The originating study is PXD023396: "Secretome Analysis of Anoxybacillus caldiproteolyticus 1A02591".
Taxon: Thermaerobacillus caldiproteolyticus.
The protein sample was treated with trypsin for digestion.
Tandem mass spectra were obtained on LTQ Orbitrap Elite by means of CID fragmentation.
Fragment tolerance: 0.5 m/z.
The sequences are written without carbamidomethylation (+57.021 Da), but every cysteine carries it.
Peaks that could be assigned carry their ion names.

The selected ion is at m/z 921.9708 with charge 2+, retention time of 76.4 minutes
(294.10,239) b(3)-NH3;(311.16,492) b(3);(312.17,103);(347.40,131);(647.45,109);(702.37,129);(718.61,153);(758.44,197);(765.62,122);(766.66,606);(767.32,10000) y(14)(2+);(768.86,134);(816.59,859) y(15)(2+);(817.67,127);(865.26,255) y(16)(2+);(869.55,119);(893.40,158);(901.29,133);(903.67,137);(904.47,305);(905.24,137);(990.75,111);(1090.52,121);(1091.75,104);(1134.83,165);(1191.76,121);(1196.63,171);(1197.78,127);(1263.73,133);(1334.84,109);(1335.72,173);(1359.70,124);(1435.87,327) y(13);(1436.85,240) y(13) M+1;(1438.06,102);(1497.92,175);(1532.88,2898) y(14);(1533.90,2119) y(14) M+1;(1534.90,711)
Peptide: NPVPPFTTSSLQQEAAR, 0.90
Modifications: none
Molecular formula: C80H127N23O27
Monoisotopic mass: 1841.9272 Da
Precursor error: -0.1 ppm
Bonds covered: 4 of 16
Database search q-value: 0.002
Source protein: DNA topoisomerase 1 (topA, A0A7V9Z4R7)
Species: Thermaerobacillus caldiproteolyticus
Observed mass: 1841.927 Da
Residues the ladder does not order: P5-R17